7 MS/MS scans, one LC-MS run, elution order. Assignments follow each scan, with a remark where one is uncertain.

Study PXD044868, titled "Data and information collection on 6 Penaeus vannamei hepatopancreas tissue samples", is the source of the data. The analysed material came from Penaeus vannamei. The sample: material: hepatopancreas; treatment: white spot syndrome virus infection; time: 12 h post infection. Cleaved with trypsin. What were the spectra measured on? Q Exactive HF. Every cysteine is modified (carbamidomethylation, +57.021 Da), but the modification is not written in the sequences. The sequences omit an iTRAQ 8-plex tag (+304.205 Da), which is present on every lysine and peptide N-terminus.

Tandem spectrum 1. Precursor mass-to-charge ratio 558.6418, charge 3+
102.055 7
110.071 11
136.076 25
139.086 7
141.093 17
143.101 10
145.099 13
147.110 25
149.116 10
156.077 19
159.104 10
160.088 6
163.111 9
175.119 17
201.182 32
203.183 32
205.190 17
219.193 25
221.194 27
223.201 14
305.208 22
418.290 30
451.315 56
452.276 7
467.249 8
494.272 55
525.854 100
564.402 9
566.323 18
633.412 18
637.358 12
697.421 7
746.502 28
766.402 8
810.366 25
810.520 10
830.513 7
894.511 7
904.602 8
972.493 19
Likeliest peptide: FNAENNDIK picked at isotope +1 (confidence 0.85)
Bonds covered: 6 of 8 | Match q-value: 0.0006 | Neutral mass: 1672.904 Da (M+1 peak)
Interpreted peaks:
102.055 imm. E
451.315 y1
452.276 b1
564.402 y2
566.323 b2
637.358 b3
766.402 b4

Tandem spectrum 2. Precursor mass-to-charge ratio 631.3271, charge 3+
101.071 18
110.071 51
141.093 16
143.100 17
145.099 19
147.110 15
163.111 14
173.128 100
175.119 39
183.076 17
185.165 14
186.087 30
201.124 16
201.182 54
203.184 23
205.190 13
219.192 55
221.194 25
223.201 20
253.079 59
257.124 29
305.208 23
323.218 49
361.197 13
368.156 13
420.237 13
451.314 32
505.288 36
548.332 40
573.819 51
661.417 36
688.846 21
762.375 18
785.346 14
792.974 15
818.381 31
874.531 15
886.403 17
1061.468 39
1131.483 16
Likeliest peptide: SVGLVNMTDETHQR picked at isotope +1 (confidence 0.99)
Bonds covered: 7 of 13 | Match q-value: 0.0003 | Neutral mass: 1890.959 Da (M+1 peak)
Interpreted peaks:
101.071 imm. Q
110.071 imm. H
175.119 y1
368.156 int(ETH)
548.332 b3
661.417 b4
785.346 y6
874.531 b6
886.403 y7
1131.483 y9

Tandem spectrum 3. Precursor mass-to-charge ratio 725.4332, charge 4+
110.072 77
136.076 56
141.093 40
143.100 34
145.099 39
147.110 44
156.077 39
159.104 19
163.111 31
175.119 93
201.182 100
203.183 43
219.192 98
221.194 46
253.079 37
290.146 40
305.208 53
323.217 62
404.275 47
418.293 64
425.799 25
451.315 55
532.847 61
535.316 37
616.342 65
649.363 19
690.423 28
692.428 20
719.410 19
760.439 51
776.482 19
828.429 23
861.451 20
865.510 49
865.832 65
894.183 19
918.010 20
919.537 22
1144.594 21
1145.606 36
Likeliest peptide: IKVDISN(+0.98)NKGEEVLATVR (confidence 0.45); alternatively IKVDISNNKGEEVLATVR picked at isotope +1 (confidence 0.05)
Either deamidation, or the instrument picked a heavier isotope.
Neutral mass: 2897.704 Da
Interpreted peaks under the best match:
175.119 y1
418.293 b1
425.799 b2^2
532.847 b4^2
690.423 b7^2
760.439 y11^2
918.010 y14^2

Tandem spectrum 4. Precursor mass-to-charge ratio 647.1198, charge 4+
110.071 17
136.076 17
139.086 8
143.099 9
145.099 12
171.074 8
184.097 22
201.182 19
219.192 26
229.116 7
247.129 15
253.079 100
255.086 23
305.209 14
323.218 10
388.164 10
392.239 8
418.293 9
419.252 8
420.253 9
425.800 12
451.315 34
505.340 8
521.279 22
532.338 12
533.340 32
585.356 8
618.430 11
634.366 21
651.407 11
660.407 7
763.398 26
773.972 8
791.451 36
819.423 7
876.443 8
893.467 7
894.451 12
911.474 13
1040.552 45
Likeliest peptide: LKPDGVTVQYLPEHGPLN (confidence 0.70)
Neutral mass: 2584.450 Da
Interpreted peaks:
110.071 imm. H
136.076 imm. Y
229.116 y2-NH3
305.209 cleaved tag
418.293 b1
425.800 b2^2
651.407 b7-H2O^2
660.407 b7^2
773.972 b9^2
876.443 y8

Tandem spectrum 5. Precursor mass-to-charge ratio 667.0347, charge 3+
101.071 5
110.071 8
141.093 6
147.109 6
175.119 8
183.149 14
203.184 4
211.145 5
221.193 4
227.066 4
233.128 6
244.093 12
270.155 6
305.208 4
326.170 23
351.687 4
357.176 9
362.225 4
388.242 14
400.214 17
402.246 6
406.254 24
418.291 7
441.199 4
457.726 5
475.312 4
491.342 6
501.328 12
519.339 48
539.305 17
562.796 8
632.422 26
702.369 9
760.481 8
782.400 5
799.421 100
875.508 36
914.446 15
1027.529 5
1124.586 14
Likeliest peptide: TIIQDPLDPYHNIR (confidence 0.99)
Bonds covered: 12 of 13 | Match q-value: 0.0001 | Neutral mass: 1998.082 Da | Cleavage: one end was not made by the enzyme
Interpreted peaks:
101.071 imm. Q
110.071 imm. H
175.119 y1
183.149 int(PL-CO)
211.145 int(PL)
244.093 int(QD)
270.155 y4^2
326.170 int(DPL)
351.687 y5^2
357.176 int(IQD)
400.214 y6^2
402.246 y3
406.254 b1
441.199 int(DPLD)
457.726 y7^2
491.342 a2
501.328 b2-H2O
519.339 b2
539.305 y4
562.796 y9^2
632.422 b3
702.369 y5
760.481 b4
782.400 y6-NH3
799.421 y6
875.508 b5
914.446 y7
1027.529 y8
1124.586 y9

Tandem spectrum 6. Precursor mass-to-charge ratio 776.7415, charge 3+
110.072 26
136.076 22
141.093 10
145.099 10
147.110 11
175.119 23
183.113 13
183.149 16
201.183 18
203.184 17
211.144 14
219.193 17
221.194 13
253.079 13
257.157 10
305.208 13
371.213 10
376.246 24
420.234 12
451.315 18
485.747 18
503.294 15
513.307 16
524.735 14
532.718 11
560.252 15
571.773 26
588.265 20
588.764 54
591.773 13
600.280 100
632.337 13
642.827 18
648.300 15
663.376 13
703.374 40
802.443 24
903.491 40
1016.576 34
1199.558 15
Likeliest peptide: AHLDNDGDGILTVAELQSR (confidence 0.99)
Bonds covered: 13 of 18 | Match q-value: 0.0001 | Neutral mass: 2327.203 Da | Cleavage: one end was not made by the enzyme
Interpreted peaks:
110.072 imm. H
175.119 y1
257.157 b2^2
371.213 b4^2
376.246 b1
485.747 b6^2
503.294 y4
513.307 b2
571.773 b8^2
591.773 b9-NH3^2
600.280 b9^2
632.337 y5
703.374 y6
802.443 y7
903.491 y8
1016.576 y9
1199.558 b9

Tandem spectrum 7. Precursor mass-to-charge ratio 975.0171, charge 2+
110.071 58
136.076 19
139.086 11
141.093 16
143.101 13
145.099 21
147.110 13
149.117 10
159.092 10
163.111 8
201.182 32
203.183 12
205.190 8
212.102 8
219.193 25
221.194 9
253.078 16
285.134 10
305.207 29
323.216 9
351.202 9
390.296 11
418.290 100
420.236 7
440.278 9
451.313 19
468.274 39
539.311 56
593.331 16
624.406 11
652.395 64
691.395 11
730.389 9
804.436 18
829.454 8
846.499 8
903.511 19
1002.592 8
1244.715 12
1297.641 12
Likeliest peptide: YALPPGVLEHFETAT (confidence 0.99)
Bonds covered: 9 of 14 | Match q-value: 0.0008 | Neutral mass: 1948.020 Da | Cleavage: one end was not made by the enzyme
Interpreted peaks:
110.071 imm. H
136.076 imm. Y
285.134 int(HF)
351.202 int(PPGV)
440.278 a1
468.274 b1
539.311 b2
593.331 int(PPGVLE)
624.406 a3
652.395 b3
691.395 b10^2
829.454 b12^2
846.499 b5
903.511 b6
1002.592 b7
1244.715 b9
1297.641 y12